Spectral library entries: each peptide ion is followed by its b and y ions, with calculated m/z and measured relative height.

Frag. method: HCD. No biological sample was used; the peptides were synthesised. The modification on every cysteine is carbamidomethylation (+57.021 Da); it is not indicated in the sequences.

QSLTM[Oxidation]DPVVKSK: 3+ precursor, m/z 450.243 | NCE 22
<peaks>
772.46: 7 y(7)
692.29: 14 b(6)
657.43: 24 y(6)
610.83: 17 y(11) 2+
601.81: 3 b(11) 2+
567.32: 31 y(10) 2+
560.38: 7 y(5)
510.77: 100 y(9) 2+
461.31: 28 y(4)
460.25: 41 y(8) 2+
386.73: 28 y(7) 2+
362.24: 7 y(3)
329.22: 83 y(6) 2+
234.14: 3 y(2)
216.10: 7 b(2)
</peaks>

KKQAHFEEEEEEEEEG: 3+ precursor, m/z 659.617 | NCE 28
<peaks>
1127.55: 2 b(9)
951.41: 5 b(15) 2+
886.88: 100 b(14) 2+
822.36: 79 b(13) 2+
757.84: 55 b(12) 2+
740.42: 1 b(6)
693.32: 28 b(11) 2+
628.80: 12 b(10) 2+
593.35: 2 b(5)
564.28: 5 b(9) 2+
499.76: 2 b(8) 2+
334.12: 3 y(3)
205.08: 8 y(2)
129.10: 2 b(2) 2+
</peaks>

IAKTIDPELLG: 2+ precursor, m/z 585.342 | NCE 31
<peaks>
985.56: 5 y(9)
981.56: 93 b(9)
868.48: 100 b(8)
642.38: 31 b(6)
528.30: 7 y(5)
527.36: 8 b(5)
491.28: 23 b(9) 2+
434.74: 32 b(8) 2+
414.27: 5 b(4)
370.22: 6 b(7) 2+
313.22: 3 b(3)
302.21: 6 y(3)
189.12: 57 y(2)
185.13: 12 b(2)
</peaks>

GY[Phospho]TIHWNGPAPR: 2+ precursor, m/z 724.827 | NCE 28
<peaks>
1177.48: 15 b(10)
1047.55: 7 y(9)
952.37: 9 b(7)
934.46: 61 y(8)
838.33: 8 b(6)
797.41: 100 y(7)
652.25: 42 b(5)
611.33: 37 y(6)
574.80: 15 y(10) 2+
497.28: 26 y(5)
467.74: 55 y(8) 2+
440.26: 6 y(4)
402.11: 36 b(3)
301.06: 7 b(2)
272.17: 20 y(2)
175.12: 6 y(1)
</peaks>

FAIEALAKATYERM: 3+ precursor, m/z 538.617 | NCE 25
<peaks>
969.48: 2 y(8)
898.45: 2 y(7)
770.35: 6 y(6)
733.89: 39 y(13) 2+
716.40: 2 b(7)
698.37: 100 y(12) 2+
641.83: 49 y(11) 2+
598.27: 3 y(4)
577.31: 27 y(10) 2+
541.79: 7 y(9) 2+
532.28: 1 b(5)
485.24: 4 y(8) 2+
461.24: 2 b(4)
449.73: 2 y(7) 2+
332.20: 4 b(3)
219.11: 31 b(2)
</peaks>

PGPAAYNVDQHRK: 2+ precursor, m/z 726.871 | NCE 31
<peaks>
1201.61: 12 y(10)
1130.57: 35 y(9)
1059.53: 49 y(8)
896.47: 37 y(7)
885.41: 16 b(9)
782.43: 16 y(6)
683.36: 24 y(5)
678.34: 69 y(12) 2+
653.82: 28 b(12) 2+
649.83: 100 y(11) 2+
568.33: 43 y(4)
565.79: 11 y(9) 2+
557.27: 15 b(6)
394.21: 38 b(5)
323.17: 33 b(4)
303.21: 11 y(2)
252.13: 14 b(3)
155.08: 18 b(2)
147.11: 8 y(1)
</peaks>

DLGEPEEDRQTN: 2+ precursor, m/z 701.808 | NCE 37
<peaks>
1174.50: 11 y(10)
1117.48: 2 y(9)
988.43: 100 y(8)
891.38: 20 y(7)
762.34: 23 y(6)
633.30: 15 y(5)
585.26: 2 b(10) 2+
518.27: 19 y(4)
494.72: 23 y(8) 2+
415.18: 5 b(4)
362.17: 1 y(3)
286.14: 52 b(3)
234.11: 4 y(2)
229.12: 68 b(2)
133.06: 9 y(1)
</peaks>

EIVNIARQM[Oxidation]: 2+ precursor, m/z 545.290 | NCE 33
<peaks>
847.45: 70 y(7)
796.47: 5 b(7)
748.38: 98 y(6)
634.33: 48 y(5)
569.33: 4 b(5)
521.25: 100 y(4)
456.25: 11 b(4)
450.21: 21 y(3)
342.20: 4 b(3)
317.67: 2 y(5) 2+
294.11: 5 y(2)
243.13: 57 b(2)
166.05: 7 y(1)
</peaks>